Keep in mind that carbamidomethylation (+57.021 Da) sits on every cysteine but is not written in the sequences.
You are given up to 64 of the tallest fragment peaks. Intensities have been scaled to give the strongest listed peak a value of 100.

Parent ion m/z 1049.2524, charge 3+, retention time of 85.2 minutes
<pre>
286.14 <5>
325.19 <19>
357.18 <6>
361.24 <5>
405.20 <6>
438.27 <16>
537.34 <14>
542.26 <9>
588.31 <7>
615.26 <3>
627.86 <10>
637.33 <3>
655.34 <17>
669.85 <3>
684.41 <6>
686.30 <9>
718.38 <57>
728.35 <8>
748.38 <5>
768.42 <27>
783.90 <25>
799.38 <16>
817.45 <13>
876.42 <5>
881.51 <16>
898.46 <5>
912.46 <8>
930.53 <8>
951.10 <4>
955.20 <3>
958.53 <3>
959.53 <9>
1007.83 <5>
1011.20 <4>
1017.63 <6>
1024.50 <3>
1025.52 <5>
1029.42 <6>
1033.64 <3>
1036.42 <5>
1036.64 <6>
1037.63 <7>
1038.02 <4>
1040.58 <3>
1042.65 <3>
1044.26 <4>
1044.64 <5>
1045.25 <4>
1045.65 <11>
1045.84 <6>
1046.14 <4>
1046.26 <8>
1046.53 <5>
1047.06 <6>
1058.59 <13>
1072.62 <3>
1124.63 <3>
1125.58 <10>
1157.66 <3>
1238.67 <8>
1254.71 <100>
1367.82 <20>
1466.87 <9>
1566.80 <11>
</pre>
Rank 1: DIGAGQLILN[+0.9840]ELEQALVIPVQLVPMETLK
Probability: 0.95
Mods: deamidation on N10
Calculated monoisotopic mass: 3144.7356 Da
Bonds covered: 18 of 28
Precursor neutral mass: 3144.735 Da
Residues whose order the peaks leave open: D1-G3, G5-Q6, N10-E11, E13-A15, P24-E26, T27-K29
Matched peaks:
- b3+, 286.14
- int PVQ, 325.19
- b4+, 357.18
- y3+, 361.24
- int IPVQ, 438.27
- int PVQLV, 537.34
- b6+, 542.26
- y11++, 627.86
- b7-H2O+, 637.33
- b7+, 655.34
- y12++, 684.41
- y6+, 718.38
- b8+, 768.42
- y7+, 817.45
- b9+, 881.51
- y8+, 930.53
- y9-H2O+, 1040.58
- y9+, 1058.59
- b11+, 1125.58
- y10+, 1157.66
- b12+, 1238.67
- y11+, 1254.71
- y13+, 1466.87
- b15+, 1566.80

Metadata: The sample is from Synechocystis sp. PCC 6803 substr. GT-I. Experimental condition: strain: PCC 6803 substrain GT-I; material: cells; medium: BG-11; setting: turbidostat photobioreactor, artificial day-night light regime, 7% CO2. The protease used was trypsin. The spectra come from Q Exactive HF, and fragmentation was by HCD.